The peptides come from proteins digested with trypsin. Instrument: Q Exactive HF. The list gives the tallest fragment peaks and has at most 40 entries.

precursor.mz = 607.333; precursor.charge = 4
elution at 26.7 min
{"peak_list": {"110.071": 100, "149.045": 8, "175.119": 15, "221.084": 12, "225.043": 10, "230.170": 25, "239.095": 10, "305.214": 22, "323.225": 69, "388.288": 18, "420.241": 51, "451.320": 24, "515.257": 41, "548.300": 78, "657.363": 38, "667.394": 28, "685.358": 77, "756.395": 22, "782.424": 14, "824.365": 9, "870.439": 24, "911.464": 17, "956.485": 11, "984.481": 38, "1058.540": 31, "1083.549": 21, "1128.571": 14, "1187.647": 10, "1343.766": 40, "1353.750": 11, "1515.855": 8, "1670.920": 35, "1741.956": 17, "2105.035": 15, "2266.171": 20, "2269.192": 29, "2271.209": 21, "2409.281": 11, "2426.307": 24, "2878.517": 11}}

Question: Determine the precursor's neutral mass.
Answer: Evaluating 4 × (m/z − 1.00728) gives 2425.303 Da.

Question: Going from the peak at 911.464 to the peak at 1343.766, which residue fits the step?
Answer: For a gap of 432.302, the match is lysine (K) with a TMTpro tag, with residue mass 432.302.

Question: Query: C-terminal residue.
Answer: Lysine, K.

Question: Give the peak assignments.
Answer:
  451.320 y1 +K[TMTpro]
  667.394 y3 +SE
  782.424 y4 +D
  911.464 y5 +E
  1343.766 y6 +K[TMTpro]
  1670.920 y9 +NNV
  1741.956 y10 +A
  420.241 b1 +[TMTpro]-D
  548.300 b2 +Q
  685.358 b3 +H
  756.395 b4 +A
  870.439 b5 +N
  984.481 b6 +N
  1083.549 b7 +V
  1515.855 b8 +K[TMTpro]
  657.363 a3
  956.485 a6
  2426.307 precursor
  110.071 Imm-H
  305.214 intact tag

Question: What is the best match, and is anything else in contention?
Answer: [TMTpro]-DQHANNVK[TMTpro]EDSEK[TMTpro], probability 99%

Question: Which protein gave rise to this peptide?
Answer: L3MBTL histone methyl-lysine binding protein 3 (L3mbtl3, D3ZJT9), residues 629 to 641.

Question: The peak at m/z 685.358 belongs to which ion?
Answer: m/z 685.358 corresponds to b3, i.e. the first 3 residues (DQH), charge 1+.

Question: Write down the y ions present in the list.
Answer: y1, y3, y4, y5, y6, y9 and y10.

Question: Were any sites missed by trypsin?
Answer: Yes, 1; the enzyme did not cut after K8.